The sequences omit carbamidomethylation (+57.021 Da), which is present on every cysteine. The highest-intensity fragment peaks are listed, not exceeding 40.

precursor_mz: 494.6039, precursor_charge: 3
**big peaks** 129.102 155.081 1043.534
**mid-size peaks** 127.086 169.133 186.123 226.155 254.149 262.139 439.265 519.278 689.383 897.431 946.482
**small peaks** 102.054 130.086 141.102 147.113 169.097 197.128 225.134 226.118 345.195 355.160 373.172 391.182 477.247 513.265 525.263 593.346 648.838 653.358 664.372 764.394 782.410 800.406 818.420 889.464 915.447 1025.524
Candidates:
* GKGPVPGAEGLKEDK (99%)
PTMs: none
Molecular formula: C64H108N18O22
Monoisotopic mass: 1480.7886 Da
Precursor mass error: +0.9 ppm
Intensity explained: 91%
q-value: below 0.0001
Source protein: WIBG Mago-binding domain-containing protein (SMACR_02952, A0A8S8ZYI0)
Protein positions: 60-74
Precursor neutral mass: 1480.790 Da
Residues the ladder does not order: G1-K2, G3-V5, G10-L11
Interpreted peaks:
1043.534: y10
129.102: y1-H2O
155.081: internal-GP
186.123: b2
946.482: y9
689.383: y6
127.086: internal-GP-CO
262.139: y2
254.149: internal-GPV
169.133: internal-PV-CO
519.278: y4
439.265: b5
818.420: y7
169.097: b2-NH3
147.113: y1
513.265: y10-H2O++
648.838: y13++
355.160: internal-PGAE
889.464: y8
1025.524: y10-H2O
345.195: y6++
226.118: b3-NH3
130.086: y1-NH3
664.372: b8
593.346: b7
391.182: y3
225.134: b3-H2O
373.172: y3-H2O
800.406: y7-H2O
102.054: immonium E
525.263: internal-PGAEGL
197.128: internal-PV

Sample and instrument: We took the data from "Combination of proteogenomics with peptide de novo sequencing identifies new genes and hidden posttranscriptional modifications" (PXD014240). Organism(s): Sordaria macrospora. The sample: strain: R19027 (wild type); genotype: wild type; genome: PRJNA391581; material: mycelium; time: 7 days; medium: BMM liquid medium; method: trypsin digestion, pH 8. Digestion protease: trypsin.